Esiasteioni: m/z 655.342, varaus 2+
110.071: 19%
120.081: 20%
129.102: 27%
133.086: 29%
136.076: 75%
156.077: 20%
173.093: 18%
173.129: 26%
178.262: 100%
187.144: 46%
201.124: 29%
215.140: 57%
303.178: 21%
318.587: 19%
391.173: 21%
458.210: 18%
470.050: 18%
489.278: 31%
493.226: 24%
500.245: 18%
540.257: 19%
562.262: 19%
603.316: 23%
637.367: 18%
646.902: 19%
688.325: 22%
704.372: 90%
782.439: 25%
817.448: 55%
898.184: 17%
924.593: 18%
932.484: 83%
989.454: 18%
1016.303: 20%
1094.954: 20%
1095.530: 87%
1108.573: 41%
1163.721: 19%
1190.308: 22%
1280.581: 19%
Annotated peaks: y2 +QR (303.178), y4 +SV (489.278), y5 +N (603.316), y6 +T (704.372), y7 +L (817.448), y8 +D (932.484), y9 +Y (1095.530), b2 +LT (215.140), b4 +YD (493.226), a2 (187.144), Y immonium (136.076)
Peptide matches:
#1 LTYDLTNSVQR (99%)
Mods: none; Elemental formula: C56H92N16O20; Calculated monoisotopic mass: 1308.6674 Da; Cleavages seen: 7 of 10; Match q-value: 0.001; From protein: Phosphatidylinositide phosphatase SAC2 (INPP5F, Q9Y2H2); Species: Homo sapiens; Precursor neutral mass: 1308.669 Da; Order not fixed by the main ion series: L1-T2, S8-V9, Q10-R11

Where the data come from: In terms of species, the sample is from Homo sapiens. Experimental condition: clinical group: acute myeloid leukemia; extract: HLA-bound peptides (immunoprecipitation). No enzymatic digestion preceded the measurement of these peptides. These are HCD spectra.